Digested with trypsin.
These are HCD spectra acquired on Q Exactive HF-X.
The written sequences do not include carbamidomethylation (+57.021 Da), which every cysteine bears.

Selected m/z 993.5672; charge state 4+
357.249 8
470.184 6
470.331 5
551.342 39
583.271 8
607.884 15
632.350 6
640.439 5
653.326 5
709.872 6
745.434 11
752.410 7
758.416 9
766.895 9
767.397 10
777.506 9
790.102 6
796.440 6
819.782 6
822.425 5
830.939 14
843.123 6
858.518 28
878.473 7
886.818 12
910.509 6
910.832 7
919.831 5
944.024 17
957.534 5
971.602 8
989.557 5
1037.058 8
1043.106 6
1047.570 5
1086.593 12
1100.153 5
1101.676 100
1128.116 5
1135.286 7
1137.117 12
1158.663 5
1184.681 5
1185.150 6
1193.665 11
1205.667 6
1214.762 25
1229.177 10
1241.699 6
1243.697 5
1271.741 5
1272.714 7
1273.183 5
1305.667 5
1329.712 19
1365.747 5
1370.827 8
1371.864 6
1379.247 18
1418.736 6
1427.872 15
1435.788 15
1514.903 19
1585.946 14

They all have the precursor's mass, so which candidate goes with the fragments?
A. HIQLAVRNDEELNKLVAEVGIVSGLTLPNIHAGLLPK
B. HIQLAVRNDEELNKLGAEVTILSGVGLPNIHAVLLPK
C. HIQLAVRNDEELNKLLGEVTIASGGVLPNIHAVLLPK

C, peptide HIQLAVRNDEELNKLLGEVTIASGGVLPNIHAVLLPK.

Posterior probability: 99%
Assignments:
  357.25 y3
  470.33 y4
  551.34 y10++
  607.88 y11++
  632.35 internal PNIHAV
  640.44 y6
  653.33 b11++
  709.87 b12++
  758.42 b20+++
  766.90 b13++
  767.40 b13++ isotope
  777.51 y7
  819.78 b22+++
  822.43 b14-NH3++
  830.94 b14++
  878.47 b15-H2O++
  886.82 b25+++
  919.83 b26+++
  944.02 b16++
  957.53 b27+++
  1037.06 b18++
  1043.11 y21++
  1047.57 b9
  1086.59 b19++
  1101.68 y10
  1128.12 b20-H2O++
  1137.12 b20++
  1185.15 b21-NH3++
  1193.67 b21++
  1205.67 b34+++
  1214.76 y11
  1229.18 b22++
  1329.71 b25++
  1379.25 b26++
  1418.74 b12
  1427.87 y14
  1435.79 b27++
  1514.90 y15
  1585.95 y16